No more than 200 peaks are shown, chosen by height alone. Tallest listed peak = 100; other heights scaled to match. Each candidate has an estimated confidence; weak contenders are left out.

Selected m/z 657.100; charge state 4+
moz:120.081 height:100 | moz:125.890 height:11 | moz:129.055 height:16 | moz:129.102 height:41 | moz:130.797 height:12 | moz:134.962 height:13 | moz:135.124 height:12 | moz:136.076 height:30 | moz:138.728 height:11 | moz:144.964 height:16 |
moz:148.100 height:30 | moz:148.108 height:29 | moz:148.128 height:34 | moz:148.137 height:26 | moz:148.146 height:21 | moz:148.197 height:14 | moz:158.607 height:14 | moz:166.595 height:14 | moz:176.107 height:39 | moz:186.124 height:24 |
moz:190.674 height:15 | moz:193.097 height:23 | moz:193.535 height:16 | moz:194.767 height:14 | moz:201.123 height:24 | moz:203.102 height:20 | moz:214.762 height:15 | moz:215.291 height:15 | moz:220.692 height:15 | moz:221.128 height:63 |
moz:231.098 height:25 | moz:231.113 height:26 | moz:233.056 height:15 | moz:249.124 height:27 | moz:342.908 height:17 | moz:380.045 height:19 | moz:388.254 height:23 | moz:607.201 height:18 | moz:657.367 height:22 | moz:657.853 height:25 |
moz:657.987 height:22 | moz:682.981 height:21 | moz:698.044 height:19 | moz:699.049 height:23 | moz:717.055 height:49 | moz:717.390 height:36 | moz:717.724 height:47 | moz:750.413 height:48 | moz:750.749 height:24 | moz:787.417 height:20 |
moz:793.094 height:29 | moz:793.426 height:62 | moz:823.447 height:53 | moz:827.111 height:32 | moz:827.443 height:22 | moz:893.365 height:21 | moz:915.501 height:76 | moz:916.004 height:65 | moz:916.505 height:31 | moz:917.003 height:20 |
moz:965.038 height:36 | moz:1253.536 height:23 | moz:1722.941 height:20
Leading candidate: FTEVGYVGKEVDSIIRDLTDAAVK
Confidence: 0.90
Other possibilities: none
Modified residues: none | Molecular formula: C117H189N29O39 | Monoisotopic mass: 2624.3697 Da | Explained intensity: 45% | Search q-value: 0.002 | Precursor neutral mass: 2624.371 Da | Stretches of unproven order: F1-T2, E3-V4, G8-D20, A21-K24
Annotation: 120.081 -> Imm-F, 129.102 -> y1-H2O, 136.076 -> Imm-Y, 221.128 -> a2, 231.113 -> b2-H2O, 249.124 -> b2, 388.254 -> y4, 698.044 -> y19 3+, 717.055 -> y20 3+, 717.390 -> y20 3+ iso1, 717.724 -> y20 3+ iso2, 793.094 -> y22 3+, 793.426 -> y22 3+ iso1, 915.501 -> y17 2+, 916.004 -> y17 2+ iso1, 916.505 -> y17 2+ iso2, 917.003 -> y17 2+ iso3, 965.038 -> y18 2+

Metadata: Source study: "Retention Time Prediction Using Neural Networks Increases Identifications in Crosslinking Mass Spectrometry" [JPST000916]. Sampled organism(s): Escherichia coli. E. coli K-12 lysate SEC-fractionated, crosslinked with DSS, pooled, reduced/alkylated, LysC/trypsin digested, SCX and hSAX fractionated; nano-RP C18 50 cm LC, Q Exactive HF (or Fusion Lumos), top10 stepped-HCD, precursors z=3-6. Conditions of this sample: material: Fanconi anaemia monoubiquitin ligase complex; extract: SCX fractionation; fraction: SCX 25 to 28. The peptides result from digestion with trypsin.